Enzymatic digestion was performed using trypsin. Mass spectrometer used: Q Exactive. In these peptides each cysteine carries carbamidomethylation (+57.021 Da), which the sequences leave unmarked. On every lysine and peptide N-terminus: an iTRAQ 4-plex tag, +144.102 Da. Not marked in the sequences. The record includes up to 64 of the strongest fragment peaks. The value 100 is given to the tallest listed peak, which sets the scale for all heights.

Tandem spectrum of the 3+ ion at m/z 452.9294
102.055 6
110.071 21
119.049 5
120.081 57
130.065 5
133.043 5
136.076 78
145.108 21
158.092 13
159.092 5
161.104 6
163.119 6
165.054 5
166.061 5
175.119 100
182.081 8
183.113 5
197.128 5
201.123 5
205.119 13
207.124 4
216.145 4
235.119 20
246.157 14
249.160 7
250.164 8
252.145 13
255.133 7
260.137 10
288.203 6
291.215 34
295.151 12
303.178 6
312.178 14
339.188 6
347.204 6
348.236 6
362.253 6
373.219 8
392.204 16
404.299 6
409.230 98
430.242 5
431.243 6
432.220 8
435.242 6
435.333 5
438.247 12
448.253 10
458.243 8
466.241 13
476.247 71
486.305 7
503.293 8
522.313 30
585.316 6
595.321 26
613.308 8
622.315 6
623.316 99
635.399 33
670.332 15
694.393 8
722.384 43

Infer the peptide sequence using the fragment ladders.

The 3+ precursor ion, m/z 452.9294, has neutral mass 1355.766 Da.

For the y series, read from the C-terminus and start from water plus a proton (19.018):
y1 175.119: +156.101 = R
y2 312.178: +137.059 = H
y3 409.230: +97.052 = P
y4 522.313: +113.083 = L/I
y5 635.399: +113.086 = L/I
Gap between the last y ion and the whole peptide (MH+): 721.37 = a stretch that the mass alone does not identify

For the b series, read from the N-terminus and start from a proton (1.007):
b1 246.157: +245.150 = T with the terminal +144.10
b2 347.204: +101.047 = T
b3 476.247: +129.043 = E
b4 623.316: +147.069 = F
b5 722.384: +99.068 = V

The peptide assignment is TTEFVILPHR, for which the calculated mass is 1355.768 Da. These steps cannot tell L from I.

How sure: 99%
Peak assignments: 102.055 E immonium; 110.071 H immonium; 120.081 F immonium; 145.108 whole tag; 158.092 y1-NH3; 175.119 y1; 205.119 y3 2+; 207.124 internal PH-CO; 235.119 internal PH; 246.157 b1; 295.151 y2-NH3; 312.178 y2; 347.204 b2; 392.204 y3-NH3; 409.230 y3; 448.253 a3; 476.247 b3; 522.313 y4; 595.321 a4; 623.316 b4; 635.399 y5; 694.393 a5; 722.384 b5